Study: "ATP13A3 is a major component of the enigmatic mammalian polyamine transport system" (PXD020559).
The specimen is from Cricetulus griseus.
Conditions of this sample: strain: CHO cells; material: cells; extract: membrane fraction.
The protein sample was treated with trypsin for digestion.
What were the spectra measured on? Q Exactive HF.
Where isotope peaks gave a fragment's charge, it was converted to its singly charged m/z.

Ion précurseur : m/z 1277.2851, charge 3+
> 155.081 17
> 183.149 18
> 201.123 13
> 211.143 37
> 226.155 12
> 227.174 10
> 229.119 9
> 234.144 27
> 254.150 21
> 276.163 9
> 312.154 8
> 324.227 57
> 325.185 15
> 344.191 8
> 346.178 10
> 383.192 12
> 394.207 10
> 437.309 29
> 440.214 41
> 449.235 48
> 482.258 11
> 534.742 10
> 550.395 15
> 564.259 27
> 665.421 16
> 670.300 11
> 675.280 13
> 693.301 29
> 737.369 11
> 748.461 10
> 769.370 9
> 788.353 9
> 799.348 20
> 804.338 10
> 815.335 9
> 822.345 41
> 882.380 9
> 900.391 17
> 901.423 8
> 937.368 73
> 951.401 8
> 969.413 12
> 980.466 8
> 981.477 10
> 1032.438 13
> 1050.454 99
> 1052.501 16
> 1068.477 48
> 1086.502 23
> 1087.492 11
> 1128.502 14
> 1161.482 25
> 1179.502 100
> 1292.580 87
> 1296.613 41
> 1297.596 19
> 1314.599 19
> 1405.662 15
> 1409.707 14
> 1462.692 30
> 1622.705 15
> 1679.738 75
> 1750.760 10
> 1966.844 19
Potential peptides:
1) DLPGVADTEETSVPLLLIDTAGC[Carbamidomethyl]GLLELDEEDSQSK, 99%
PTMs: carbamidomethylation on C23; Molecular formula: C162H265N39O65S; Calculated monoisotopic mass: 3828.8350 Da; Error: -0.4 ppm; Share of listed intensity explained: 74%; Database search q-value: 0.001; Observed mass: 3828.833 Da
Peak annotations: {"155.081": "internal-PG", "183.149": "internal-LP-CO", "201.123": "a2", "211.143": "internal-LP", "227.174": "internal-LL", "229.119": "b2", "234.144": "y2", "254.150": "internal-PGV", "324.227": "internal-PLL", "325.185": "internal-PGVA", "344.191": "y3-H2O", "383.192": "b4", "437.309": "internal-PLLL", "440.214": "internal-PGVAD", "449.235": "y4", "482.258": "b5", "550.395": "internal-PLLLI", "564.259": "y5", "665.421": "internal-PLLLID", "693.301": "y6", "769.370": "b8", "804.338": "y7-H2O", "822.345": "y7", "937.368": "y8", "1032.438": "y9-H2O", "1050.454": "y9", "1128.502": "b11", "1161.482": "y10-H2O", "1179.502": "y10", "1292.580": "y11", "1314.599": "b13", "1405.662": "y12", "1462.692": "y13", "1622.705": "y14", "1679.738": "y15", "1750.760": "y16", "1966.844": "y18"}